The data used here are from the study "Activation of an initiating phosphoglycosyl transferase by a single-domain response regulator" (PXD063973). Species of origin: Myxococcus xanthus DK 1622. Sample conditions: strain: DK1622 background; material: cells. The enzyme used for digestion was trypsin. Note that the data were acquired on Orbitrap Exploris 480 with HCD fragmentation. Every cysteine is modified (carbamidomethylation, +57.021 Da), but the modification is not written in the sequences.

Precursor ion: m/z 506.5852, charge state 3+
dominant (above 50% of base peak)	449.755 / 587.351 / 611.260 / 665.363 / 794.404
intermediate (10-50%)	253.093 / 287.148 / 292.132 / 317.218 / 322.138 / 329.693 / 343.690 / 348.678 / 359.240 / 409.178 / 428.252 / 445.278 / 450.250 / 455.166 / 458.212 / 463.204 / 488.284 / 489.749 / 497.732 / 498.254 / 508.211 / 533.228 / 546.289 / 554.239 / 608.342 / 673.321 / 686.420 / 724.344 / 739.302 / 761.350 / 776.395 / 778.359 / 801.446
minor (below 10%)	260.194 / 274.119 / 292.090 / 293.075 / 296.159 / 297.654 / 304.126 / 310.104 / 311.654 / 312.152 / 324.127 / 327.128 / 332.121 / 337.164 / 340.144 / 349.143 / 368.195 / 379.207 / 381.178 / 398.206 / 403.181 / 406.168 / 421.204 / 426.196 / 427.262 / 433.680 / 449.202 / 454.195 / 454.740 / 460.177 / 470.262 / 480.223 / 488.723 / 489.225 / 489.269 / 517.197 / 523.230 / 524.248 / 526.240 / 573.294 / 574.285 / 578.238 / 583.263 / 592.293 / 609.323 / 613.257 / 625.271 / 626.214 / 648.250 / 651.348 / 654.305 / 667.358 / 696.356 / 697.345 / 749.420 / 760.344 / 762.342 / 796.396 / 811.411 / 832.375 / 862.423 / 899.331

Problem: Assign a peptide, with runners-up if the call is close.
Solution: MAHDVGIEGYQGLK - 0.99

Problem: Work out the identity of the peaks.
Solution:
260.194,y2
296.159,y5-NH3++
312.152,a3
317.218,y3
340.144,b3
428.252,y4-NH3
445.278,y4
455.166,b4
526.240,a5
554.239,b5
583.263,a6
608.342,y5
611.260,b6
665.363,y6
724.344,b7
776.395,y7-H2O
794.404,y7
Probably mixed in: NPDVVELAR (2+), giving b3 327.128, y3 359.240, b4 426.196, y4 488.284, y5 587.351, b6 654.305, y6 686.420, y7 801.446